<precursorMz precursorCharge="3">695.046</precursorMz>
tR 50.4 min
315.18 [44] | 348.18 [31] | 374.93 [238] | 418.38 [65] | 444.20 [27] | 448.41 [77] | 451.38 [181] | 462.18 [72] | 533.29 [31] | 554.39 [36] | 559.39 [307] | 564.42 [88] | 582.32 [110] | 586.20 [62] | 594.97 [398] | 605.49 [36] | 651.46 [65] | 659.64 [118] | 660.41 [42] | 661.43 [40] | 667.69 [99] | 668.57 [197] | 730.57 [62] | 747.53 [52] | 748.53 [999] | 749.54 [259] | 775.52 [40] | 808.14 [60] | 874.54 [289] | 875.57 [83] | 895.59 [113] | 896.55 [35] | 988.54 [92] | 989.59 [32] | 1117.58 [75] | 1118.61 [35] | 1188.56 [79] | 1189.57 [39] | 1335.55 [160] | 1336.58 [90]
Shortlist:
  (itraq8)-LDQNVNEAM(ox)PSLK(itraq8): 99%
Mods: an iTRAQ 8-plex tag on the N-terminus, oxidation on M9 and an iTRAQ 8-plex tag on K13
Elemental formula: C75[13C]14H151N23[15N]2O29S
Backbone bonds with an ion: 12 of 12
Explained peaks: 451.38 [y1]; 564.42 [y2]; 651.46 [y3]; 748.53 [y4]; 374.93 [y4^2]; 895.59 [y5]; 448.41 [y5^2]; 605.49 [y8^2]; 418.38 [b1]; 533.29 [b2]; 661.43 [b3]; 775.52 [b4]; 874.54 [b5]; 988.54 [b6]; 1117.58 [b7]; 559.39 [b7^2]; 1188.56 [b8]; 594.97 [b8^2]; 1335.55 [b9]; 668.57 [b9^2]; 730.57 [y4-H2O]; 659.64 [b9-H2O^2]; 808.14 [b12-H2O^2]; 747.53 [a4]; 749.54 [y4 iso1]; 875.57 [b5 iso1]; 896.55 [y5 iso1]; 989.59 [b6 iso1]; 1118.61 [b7 iso1]; 1189.57 [b8 iso1]; 1336.58 [b9 iso1]

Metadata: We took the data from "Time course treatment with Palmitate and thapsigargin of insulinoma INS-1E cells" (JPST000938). Sampled organism(s): Rattus rattus. Recorded for this sample: material: INS-1E insulinoma cells; strain: INS-1E. Peptides were generated by digestion with trypsin. Instrument used: LTQ Orbitrap Velos. Fragmentation used: CID. The fragment scans are low resolution (about ±0.5 m/z).